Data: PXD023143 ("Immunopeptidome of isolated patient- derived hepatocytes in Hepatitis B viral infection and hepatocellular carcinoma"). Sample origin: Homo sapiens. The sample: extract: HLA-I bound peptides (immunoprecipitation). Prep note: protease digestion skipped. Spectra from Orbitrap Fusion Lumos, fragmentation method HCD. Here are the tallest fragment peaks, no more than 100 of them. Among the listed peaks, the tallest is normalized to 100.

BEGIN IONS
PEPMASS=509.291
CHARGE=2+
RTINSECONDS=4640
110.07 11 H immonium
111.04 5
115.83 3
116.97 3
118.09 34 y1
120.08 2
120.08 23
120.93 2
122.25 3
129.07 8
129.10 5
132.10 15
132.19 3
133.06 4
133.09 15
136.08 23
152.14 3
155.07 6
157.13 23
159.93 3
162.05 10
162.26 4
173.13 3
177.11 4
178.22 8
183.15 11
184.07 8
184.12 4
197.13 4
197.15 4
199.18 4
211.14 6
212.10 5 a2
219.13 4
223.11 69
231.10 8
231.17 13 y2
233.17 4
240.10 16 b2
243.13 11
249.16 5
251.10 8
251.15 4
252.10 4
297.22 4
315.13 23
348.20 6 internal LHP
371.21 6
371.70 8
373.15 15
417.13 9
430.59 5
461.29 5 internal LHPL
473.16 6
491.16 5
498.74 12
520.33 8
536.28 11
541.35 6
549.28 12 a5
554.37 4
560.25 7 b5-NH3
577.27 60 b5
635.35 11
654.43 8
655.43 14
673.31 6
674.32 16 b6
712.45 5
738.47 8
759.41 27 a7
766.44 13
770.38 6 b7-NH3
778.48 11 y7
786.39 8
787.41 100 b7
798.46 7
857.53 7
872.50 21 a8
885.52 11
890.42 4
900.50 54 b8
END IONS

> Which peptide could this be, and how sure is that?
[Gln->pyro-Glu]-QQSLHPLLV (confidence 0.98)

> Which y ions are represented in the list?
y1, y2 and y7.